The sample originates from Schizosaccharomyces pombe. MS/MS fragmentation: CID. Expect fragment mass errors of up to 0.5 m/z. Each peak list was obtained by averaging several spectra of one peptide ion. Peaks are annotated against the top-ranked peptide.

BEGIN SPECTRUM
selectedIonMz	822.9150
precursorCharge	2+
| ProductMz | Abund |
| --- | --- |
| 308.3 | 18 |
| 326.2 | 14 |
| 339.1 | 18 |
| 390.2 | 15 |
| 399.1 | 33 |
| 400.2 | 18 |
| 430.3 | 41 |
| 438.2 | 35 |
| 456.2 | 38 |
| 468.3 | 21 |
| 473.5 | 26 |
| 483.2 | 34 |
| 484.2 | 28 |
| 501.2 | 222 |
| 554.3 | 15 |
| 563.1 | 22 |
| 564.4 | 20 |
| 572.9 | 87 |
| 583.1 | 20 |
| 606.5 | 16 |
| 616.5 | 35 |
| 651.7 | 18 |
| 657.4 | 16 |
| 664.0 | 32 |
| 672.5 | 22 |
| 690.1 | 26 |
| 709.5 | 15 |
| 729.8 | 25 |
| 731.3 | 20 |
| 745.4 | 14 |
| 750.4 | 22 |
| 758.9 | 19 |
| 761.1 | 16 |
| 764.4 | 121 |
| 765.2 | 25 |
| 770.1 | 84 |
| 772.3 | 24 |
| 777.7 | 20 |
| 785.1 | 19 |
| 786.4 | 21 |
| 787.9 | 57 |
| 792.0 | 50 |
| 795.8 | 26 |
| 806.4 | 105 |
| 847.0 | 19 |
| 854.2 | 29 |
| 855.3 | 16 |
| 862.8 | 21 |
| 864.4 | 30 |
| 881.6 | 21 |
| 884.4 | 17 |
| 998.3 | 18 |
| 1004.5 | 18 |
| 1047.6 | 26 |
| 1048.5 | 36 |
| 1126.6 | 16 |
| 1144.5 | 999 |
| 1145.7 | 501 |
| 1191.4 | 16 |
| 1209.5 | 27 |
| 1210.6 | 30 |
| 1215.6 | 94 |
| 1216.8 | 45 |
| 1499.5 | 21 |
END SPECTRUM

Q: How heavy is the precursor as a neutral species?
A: Applying (m/z − 1.00728) × 2 yields 1643.815 Da.

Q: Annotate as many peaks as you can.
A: y(7) (764.4) | y(10) +PSV (1047.6) | y(11) +P (1144.5) | y(11)++ (572.9) | y(12) +A (1215.6) | y(13)++ +Q (672.5) | y(14)++ +D (729.8) | b(4) (501.2) | b(11) (1209.5) | y(11)-H2O (1126.6) | b(4)-H2O (483.2) | b(8)-NH3 (864.4) | y(11) iso1 (1145.7)

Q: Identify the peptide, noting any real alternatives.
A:
1. WDQAPPSVTQVSTTK - very strong